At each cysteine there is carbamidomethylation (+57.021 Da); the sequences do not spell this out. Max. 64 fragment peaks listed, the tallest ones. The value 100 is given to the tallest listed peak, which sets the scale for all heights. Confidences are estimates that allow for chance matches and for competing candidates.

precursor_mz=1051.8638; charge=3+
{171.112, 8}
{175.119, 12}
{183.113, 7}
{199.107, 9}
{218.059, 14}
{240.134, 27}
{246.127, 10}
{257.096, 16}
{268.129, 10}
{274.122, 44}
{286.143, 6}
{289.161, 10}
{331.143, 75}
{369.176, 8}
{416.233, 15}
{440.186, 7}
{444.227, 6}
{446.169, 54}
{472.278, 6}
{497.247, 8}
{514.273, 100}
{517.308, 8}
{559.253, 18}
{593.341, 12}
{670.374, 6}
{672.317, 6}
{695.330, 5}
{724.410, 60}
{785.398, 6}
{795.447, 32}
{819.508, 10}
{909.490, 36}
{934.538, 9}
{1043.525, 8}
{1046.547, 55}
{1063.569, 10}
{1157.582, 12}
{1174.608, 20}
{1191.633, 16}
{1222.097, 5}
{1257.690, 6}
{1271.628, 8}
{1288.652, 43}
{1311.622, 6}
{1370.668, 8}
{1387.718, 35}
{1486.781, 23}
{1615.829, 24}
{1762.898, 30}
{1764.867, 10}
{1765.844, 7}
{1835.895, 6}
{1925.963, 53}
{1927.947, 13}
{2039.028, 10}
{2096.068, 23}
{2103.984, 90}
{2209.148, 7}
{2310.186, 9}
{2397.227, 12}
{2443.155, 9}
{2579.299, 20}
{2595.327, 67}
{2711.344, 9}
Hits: {"ICGLDPTSTLGIYFEVVNQHNAPIPQGGR": "99%"}
Modified residues: only the fixed ones
Mass error: -0.6 ppm
Explained intensity: 72%
Observed mass: 3152.570 Da
Peak annotations: 171.112 GL internal; 175.119 y1; 199.107 PT internal; 218.059 CG internal; 246.127 a2; 274.122 b2; 289.161 y3; 331.143 b3; 416.233 a4; 444.227 b4; 446.169 CGLD internal; 497.247 y5-NH3; 514.273 y5; 559.253 b5; 724.410 y7; 795.447 y8; 909.490 y9; 1046.547 y10; 1157.582 y11-NH3; 1174.608 y11; 1271.628 y12-NH3; 1288.652 y12; 1387.718 y13; 1486.781 y14; 1615.829 y15; 1762.898 y16; 1925.963 y17; 2039.028 y18; 2096.068 y19; 2209.148 y20; 2310.186 y21; 2397.227 y22; 2595.327 y24

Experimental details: In terms of species, the sample is from Cricetulus griseus. Proteolysis was carried out with trypsin. Source instrument: Q Exactive HF. Where isotope peaks gave a fragment's charge, it was converted to its singly charged m/z.